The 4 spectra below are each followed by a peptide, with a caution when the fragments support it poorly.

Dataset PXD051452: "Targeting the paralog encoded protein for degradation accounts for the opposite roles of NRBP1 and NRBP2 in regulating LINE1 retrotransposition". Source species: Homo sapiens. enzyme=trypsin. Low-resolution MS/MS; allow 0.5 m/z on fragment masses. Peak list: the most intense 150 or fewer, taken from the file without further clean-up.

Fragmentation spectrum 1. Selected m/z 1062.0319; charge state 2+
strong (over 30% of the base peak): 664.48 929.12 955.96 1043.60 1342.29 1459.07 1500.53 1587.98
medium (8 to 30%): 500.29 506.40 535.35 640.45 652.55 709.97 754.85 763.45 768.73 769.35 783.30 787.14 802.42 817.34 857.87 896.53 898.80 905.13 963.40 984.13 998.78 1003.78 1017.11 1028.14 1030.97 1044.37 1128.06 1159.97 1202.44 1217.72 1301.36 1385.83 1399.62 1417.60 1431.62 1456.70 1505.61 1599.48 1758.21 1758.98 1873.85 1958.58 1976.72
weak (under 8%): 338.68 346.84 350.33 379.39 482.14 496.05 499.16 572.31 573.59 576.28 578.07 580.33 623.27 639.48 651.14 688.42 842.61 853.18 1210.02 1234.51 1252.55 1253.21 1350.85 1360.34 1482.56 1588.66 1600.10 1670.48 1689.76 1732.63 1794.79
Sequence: (ac)-VADPVVTFC(cam)ETVVETSSLK
Conf.: 0.80
Could also be: n/a
Ion assignments: 535.35: y5+, 664.48: y6+, 763.45: y7+, 963.40: y9+, 482.14: y9++, 1252.55: y11+, 1399.62: y12+, 1500.53: y13+, 1599.48: y14+, 898.80: y16++, 955.96: y17++, 623.27: b6+, 1360.34: b12+, 1588.66: b14+, 1689.76: b15+, 1976.72: b18+, 1234.51: y11-H2O+, 1482.56: y13-H2O+, 853.18: b8-H2O+, 496.05: a5+, 1431.62: a13+

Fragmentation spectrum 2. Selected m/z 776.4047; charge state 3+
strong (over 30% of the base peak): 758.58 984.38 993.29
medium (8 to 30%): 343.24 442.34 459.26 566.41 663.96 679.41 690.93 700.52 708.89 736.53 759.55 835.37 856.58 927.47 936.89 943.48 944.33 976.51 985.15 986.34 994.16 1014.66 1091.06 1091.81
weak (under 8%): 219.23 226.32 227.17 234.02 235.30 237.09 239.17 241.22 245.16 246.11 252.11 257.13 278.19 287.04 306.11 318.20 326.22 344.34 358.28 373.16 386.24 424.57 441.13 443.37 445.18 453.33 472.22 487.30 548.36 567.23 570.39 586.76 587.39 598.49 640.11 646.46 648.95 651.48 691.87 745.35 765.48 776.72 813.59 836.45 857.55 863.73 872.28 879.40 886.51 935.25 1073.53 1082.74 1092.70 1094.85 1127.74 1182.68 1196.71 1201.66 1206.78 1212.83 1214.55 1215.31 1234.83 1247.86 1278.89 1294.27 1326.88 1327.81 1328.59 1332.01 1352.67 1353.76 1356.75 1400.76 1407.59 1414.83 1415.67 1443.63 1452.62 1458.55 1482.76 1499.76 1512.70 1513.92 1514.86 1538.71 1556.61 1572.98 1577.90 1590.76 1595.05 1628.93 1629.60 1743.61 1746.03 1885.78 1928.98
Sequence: no reliable match

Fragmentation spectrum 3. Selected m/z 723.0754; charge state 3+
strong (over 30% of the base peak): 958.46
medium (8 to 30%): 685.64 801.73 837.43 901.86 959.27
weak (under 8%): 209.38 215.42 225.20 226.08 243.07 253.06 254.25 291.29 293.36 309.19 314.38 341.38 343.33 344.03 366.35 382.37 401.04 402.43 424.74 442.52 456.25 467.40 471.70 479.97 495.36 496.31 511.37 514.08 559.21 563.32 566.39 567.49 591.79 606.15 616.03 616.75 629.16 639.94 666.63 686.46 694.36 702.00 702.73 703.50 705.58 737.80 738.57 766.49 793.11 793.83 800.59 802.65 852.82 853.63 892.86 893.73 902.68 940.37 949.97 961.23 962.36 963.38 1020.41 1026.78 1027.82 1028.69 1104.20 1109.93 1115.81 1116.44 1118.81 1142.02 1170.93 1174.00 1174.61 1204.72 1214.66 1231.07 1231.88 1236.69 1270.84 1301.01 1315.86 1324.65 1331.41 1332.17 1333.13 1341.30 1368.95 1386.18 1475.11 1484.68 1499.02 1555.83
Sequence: (+26)-LLLEAQAATGFLLDPVKGER
Conf.: 0.35
Could also be: n/a
Ion assignments: 685.64: y6+, 702.00: y13++, 737.80: y14++, 801.73: y15++, 837.43: y16++, 901.86: y17++, 958.46: y18++, 253.06: b2+, 495.36: b4+, 949.97: y18-NH3++, 225.20: a2+, 496.31: b4+ 13C, 686.46: y6+ 13C

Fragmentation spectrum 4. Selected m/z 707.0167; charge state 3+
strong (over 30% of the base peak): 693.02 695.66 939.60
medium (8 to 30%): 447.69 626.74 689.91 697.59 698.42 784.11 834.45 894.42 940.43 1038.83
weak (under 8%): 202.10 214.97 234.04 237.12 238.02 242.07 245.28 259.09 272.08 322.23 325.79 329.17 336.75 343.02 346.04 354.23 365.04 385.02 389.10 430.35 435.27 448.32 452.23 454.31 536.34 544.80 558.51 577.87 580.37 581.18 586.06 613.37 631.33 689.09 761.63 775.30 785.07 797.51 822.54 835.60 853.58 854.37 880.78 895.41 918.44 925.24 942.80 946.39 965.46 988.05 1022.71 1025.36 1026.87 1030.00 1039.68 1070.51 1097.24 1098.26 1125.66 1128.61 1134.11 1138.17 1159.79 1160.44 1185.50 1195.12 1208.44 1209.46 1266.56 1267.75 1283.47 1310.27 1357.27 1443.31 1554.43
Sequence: (+26)-QSPLTYEDHGAPFAGHLPR
Conf.: 0.80
Could also be: n/a
Ion assignments: 325.79: y6++, 797.51: y7+, 894.42: y8+, 447.69: y8++, 965.46: y9+, 580.37: y11++, 784.11: y14++, 834.45: y15++, 939.60: y17++, 626.74: y17+++, 242.07: b2+, 577.87: b10++, 613.37: b11++, 536.34: b5-NH3+, 698.42: b6-H2O+, 895.41: y8+ 13C